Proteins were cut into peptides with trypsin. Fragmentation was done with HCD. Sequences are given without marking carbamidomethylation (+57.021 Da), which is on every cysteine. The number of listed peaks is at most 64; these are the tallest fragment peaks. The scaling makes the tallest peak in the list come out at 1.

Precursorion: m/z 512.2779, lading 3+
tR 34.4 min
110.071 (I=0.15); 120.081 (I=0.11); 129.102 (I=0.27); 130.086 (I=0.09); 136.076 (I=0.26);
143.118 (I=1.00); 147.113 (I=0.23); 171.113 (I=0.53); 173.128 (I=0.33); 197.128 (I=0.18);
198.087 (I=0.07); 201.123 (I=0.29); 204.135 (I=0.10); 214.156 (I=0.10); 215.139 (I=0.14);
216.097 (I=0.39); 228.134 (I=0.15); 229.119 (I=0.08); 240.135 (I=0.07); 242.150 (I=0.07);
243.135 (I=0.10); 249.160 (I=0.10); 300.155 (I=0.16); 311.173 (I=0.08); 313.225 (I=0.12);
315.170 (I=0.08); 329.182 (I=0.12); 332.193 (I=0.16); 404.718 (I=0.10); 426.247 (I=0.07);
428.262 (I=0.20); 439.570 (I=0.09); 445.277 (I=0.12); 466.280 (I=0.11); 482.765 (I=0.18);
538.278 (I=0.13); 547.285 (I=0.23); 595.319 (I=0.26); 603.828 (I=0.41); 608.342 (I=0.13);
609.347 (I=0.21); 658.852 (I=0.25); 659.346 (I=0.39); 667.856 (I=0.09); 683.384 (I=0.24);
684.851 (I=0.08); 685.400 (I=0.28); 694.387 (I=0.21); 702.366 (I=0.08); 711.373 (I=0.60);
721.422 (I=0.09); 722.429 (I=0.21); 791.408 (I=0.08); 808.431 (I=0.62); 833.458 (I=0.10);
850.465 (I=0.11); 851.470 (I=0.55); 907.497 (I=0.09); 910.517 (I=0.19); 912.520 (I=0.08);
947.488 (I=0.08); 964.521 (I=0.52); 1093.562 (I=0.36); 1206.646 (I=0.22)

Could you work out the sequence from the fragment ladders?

Charge 3+ and m/z 512.2779 put the neutral mass of the precursor at 1533.812 Da.

y ions read from the C-terminal end; the starting point is water plus a proton (19.018):
y1 147.113: +128.095 = K
y3 466.280: +319.167 = a gap (could be R + Y, in either order)
y4 595.319: +129.039 = E
y5 694.387: +99.068 = V
y6 808.431: +114.044 = N
y7 907.497: +99.066 = V
y8 964.521: +57.024 = G
y9 1093.562: +129.041 = E
y10 1206.646: +113.084 = L/I
Gap from the last y ion to MH+: 328.17 = unidentified residues

b ions: N-terminus first, starting mass one proton (1.007):
b2 201.123: +200.116 = a gap (could be L/I + S, or T + V, in either order)
b3 329.182: +128.059 = Q

Reading, N- to C-terminus: (200.116 Da)QLEGVNVE(319.167 Da)K (unresolved stretches are given as masses). Any L could be I.

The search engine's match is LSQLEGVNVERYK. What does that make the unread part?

LS accounts for the 200.116 gap (calc. 200.116).
RY accounts for the 319.167 gap (calc. 319.164).
Peptide mass: 1533.815 Da (calculated).

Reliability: almost certain, 99%
Interpreted peaks: y1 at 147.113 | y3 at 466.280 | y4 at 595.319 | y5 at 694.387 | y6 at 808.431 | y6++ at 404.718 | y7 at 907.497 | y8 at 964.521 | y8++ at 482.765 | y9 at 1093.562 | y9++ at 547.285 | y10 at 1206.646 | y10++ at 603.828 | y11++ at 667.856 | y12++ at 711.373 | b2 at 201.123 | b3 at 329.182 | y1-H2O at 129.102 | y1-NH3 at 130.086 | y6-NH3 at 791.408 | y8-NH3 at 947.488 | y9-H2O++ at 538.278 | y11-H2O++ at 658.852 | y11-NH3++ at 659.346 | y12-H2O++ at 702.366 | b3-H2O at 311.173 | a2 at 173.128 | internal SQ-H2O at 198.087 | internal QL-CO at 214.156 | internal LE-CO at 215.139 | internal SQ at 216.097 | internal VE at 229.119 | internal QL at 242.150 | internal LE at 243.135 | Y immonium at 136.076
Probable second peptide in the scan: AVEIYIQGK (2+), giving b2 at 171.113 | y2 at 204.135 | b3 at 300.155 | y3 at 332.193 | y4 at 445.277 | y5 at 608.342 | y6 at 721.422 | y7 at 850.465